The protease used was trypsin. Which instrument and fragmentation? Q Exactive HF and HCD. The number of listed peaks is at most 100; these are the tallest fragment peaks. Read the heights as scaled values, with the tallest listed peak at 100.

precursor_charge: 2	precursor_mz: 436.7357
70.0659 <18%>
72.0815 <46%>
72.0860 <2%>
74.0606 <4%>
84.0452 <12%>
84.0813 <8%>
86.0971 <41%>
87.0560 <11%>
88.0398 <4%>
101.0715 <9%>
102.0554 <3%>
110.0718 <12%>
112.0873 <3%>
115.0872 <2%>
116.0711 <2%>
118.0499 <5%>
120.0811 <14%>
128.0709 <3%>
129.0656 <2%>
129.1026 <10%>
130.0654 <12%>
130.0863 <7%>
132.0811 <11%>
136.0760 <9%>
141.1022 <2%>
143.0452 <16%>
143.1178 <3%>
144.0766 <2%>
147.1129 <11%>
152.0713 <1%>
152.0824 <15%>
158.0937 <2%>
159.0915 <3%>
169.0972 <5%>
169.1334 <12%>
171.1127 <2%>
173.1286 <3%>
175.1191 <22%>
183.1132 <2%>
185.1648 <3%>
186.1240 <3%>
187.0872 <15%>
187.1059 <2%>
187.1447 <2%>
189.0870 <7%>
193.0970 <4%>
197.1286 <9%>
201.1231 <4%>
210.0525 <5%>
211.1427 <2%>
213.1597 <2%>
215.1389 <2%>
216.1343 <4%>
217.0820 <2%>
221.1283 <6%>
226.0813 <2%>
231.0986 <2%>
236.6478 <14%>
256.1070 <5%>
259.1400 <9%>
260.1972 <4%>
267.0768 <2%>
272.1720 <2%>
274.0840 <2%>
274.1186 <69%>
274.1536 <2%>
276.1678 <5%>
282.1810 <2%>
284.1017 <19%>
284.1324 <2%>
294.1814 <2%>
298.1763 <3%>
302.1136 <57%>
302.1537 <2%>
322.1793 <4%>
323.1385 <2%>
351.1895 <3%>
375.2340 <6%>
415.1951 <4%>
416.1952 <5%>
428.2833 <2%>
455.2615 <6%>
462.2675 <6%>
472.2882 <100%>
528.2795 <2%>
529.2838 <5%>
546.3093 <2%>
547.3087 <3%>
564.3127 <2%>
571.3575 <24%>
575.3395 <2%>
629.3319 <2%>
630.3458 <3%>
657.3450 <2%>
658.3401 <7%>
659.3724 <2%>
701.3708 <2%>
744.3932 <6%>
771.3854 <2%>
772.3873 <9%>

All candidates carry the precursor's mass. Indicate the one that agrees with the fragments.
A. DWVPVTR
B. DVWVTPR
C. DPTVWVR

Candidate A, DWVPVTR. b and y ions matched in the spectrum: 7 for A, 4 for B and 1 for C.

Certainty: 95%
Interpreted peaks: 70.0659 (immonium P), 72.0815 (immonium V), 74.0606 (immonium T), 88.0398 (a1), 112.0873 (immonium R-NH3), 158.0937 (y1-NH3), 159.0915 (immonium W), 169.1334 (internal VP-CO), 173.1286 (internal VT-CO), 175.1191 (y1), 183.1132 (internal VT-H2O), 197.1286 (internal VP), 201.1231 (internal VT), 236.6478 (y4++), 259.1400 (y2-NH3), 274.1186 (a2), 276.1678 (y2), 284.1017 (b2-H2O), 298.1763 (internal PVT), 302.1136 (b2), 375.2340 (y3), 455.2615 (y4-NH3), 472.2882 (y4), 571.3575 (y5)